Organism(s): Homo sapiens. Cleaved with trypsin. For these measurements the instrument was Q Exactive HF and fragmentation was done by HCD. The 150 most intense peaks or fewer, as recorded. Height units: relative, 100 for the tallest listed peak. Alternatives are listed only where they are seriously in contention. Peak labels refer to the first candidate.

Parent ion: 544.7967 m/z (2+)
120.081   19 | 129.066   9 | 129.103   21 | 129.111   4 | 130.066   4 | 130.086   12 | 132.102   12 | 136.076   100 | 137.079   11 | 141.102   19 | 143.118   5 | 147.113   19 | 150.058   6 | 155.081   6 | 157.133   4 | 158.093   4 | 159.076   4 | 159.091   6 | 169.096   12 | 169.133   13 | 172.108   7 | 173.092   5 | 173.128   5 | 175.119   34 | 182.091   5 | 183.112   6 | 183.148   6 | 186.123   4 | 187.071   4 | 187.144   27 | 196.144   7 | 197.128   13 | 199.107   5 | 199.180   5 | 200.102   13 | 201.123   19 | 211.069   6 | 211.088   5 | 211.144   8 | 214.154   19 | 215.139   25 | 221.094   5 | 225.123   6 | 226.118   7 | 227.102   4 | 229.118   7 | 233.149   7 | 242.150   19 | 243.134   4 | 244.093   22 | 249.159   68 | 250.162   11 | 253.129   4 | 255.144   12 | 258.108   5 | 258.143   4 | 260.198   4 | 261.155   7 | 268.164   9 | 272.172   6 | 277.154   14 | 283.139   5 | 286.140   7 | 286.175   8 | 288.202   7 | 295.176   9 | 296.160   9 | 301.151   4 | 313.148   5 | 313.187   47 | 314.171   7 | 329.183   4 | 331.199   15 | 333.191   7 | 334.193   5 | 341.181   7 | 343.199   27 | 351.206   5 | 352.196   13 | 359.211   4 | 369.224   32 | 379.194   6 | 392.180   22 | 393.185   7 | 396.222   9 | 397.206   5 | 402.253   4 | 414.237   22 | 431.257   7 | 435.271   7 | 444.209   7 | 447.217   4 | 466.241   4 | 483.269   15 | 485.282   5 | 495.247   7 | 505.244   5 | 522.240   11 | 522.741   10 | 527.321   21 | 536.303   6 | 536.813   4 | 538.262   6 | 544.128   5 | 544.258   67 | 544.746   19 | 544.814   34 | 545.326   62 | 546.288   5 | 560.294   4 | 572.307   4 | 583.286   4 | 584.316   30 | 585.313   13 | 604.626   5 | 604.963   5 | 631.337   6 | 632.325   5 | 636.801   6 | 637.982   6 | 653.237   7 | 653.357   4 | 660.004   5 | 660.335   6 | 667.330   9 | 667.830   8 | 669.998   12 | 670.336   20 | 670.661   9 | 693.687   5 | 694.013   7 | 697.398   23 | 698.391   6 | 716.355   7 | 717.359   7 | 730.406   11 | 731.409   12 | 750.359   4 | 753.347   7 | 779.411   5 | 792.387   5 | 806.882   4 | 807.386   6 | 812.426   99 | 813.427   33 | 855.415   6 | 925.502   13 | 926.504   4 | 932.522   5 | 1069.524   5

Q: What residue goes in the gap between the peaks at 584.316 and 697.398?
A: The distance between the peaks is 113.082, which fits the residue mass of leucine or isoleucine (L/I), 113.084.

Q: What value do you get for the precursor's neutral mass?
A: Neutral mass = 2 × (m/z − 1.00728) = 1087.579 Da.

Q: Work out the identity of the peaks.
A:
m/z 136.076: Y immonium
m/z 812.426: y7
m/z 249.159: a2
m/z 175.119: y1
m/z 813.427: y7 isotope
m/z 369.224: y3
m/z 584.316: y5
m/z 697.398: y6
m/z 392.180: b3
m/z 483.269: y4
m/z 277.154: b2
m/z 352.196: y3-NH3
m/z 925.502: y8
m/z 255.144: y2-NH3
m/z 137.079: Y immonium isotope
m/z 250.162: a2 isotope
m/z 444.209: internal-DITN
m/z 393.185: b3 isotope
m/z 272.172: y2
m/z 313.148: internal-TNP
m/z 466.241: y4-NH3
m/z 158.093: y1-NH3
m/z 926.504: y8 isotope
m/z 329.183: internal-ITN

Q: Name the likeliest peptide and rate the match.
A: YLDITNPPR - 90%

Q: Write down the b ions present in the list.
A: b2 and b3.